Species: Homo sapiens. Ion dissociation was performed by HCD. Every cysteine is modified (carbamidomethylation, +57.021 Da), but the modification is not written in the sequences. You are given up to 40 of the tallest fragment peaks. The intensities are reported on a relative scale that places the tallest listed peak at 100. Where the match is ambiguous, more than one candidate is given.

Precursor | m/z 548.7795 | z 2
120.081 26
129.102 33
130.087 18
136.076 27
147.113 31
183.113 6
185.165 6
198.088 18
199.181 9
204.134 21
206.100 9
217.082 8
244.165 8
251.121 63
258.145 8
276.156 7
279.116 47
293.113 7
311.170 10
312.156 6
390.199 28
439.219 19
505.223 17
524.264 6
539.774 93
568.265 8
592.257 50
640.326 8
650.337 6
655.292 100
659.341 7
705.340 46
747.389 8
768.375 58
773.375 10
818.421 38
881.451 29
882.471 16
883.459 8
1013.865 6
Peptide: QSIISEYEK
Match confidence: confident
Mods: none
Formula: C48H77N11O18
Share of listed intensity explained: 49%
Cleavages seen: 6 of 8
Protein match: RPA-interacting protein (RPAIN, Q86UA6)
Taxon: Homo sapiens
Order not fixed by the main ion series: Q1-I3
Fragment annotation: 129.102 y1-H2O | 130.087 y1-NH3 | 136.076 imm(Y) | 147.113 y1 | 198.088 b2-H2O | 217.082 SE internal | 258.145 y2-H2O | 276.156 y2 | 293.113 EY internal | 311.170 b3-H2O | 312.156 b3-NH3 | 439.219 y3 | 539.774 prec-H2O^2 | 568.265 y4 | 640.326 b6-H2O | 655.292 y5 | 768.375 y6